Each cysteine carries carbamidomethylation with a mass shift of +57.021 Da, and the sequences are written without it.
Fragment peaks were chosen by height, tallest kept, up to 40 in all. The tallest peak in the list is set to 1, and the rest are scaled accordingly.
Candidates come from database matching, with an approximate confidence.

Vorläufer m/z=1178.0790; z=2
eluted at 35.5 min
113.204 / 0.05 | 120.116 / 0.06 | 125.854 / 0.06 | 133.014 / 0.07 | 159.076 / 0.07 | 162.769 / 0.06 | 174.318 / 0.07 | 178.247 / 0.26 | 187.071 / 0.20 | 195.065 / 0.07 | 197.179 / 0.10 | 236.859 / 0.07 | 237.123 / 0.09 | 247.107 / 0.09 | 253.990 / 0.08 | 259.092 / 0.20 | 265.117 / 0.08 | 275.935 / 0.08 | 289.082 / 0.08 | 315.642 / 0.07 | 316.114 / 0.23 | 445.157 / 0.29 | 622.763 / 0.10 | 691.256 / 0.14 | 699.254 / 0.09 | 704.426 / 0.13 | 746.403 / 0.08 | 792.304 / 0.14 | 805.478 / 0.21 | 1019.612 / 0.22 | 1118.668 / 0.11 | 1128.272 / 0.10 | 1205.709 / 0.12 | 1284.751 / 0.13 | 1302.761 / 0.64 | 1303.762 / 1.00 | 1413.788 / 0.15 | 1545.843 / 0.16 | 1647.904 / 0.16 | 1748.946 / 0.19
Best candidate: DAEEYTTDQPSVTITTTNLKK, 0.99
Modifications: none
Calculated mass: 2354.1489 Da
Error: -2.3 ppm
Intensity explained: 70%
Cleavages seen: 10 of 20
Precursor neutral mass: 2354.143 Da
Residues whose order the peaks leave open: D1-A2, Y5-T7, D8-Q9, T13-I14, T16-K21
Assigned peaks:
mz,ion
1303.762,y_12 13C
1302.761,y_12
445.157,b_4
316.114,b_3
1019.612,y_9
805.478,y_7
259.092,internal-EE
187.071,b_2
1545.843,y_14
1413.788,y_13-NH3
792.304,b_7-H2O
691.256,b_6-H2O
704.426,y_6
1284.751,y_12-H2O
1205.709,y_11
1118.668,y_10
247.107,internal-YT-H2O
237.123,internal-YT-CO
265.117,internal-YT
159.076,a_2

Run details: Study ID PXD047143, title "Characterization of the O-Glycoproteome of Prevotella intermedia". Species of origin: Prevotella intermedia ATCC 25611 = DSM 20706. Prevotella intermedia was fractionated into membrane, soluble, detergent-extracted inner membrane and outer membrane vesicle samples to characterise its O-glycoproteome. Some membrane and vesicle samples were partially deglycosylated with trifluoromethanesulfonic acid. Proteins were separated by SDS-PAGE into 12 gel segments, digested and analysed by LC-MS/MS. Experimental condition: strain: ATCC 25611. Digestion protease: trypsin. Mass spectrometer: Orbitrap Fusion Lumos.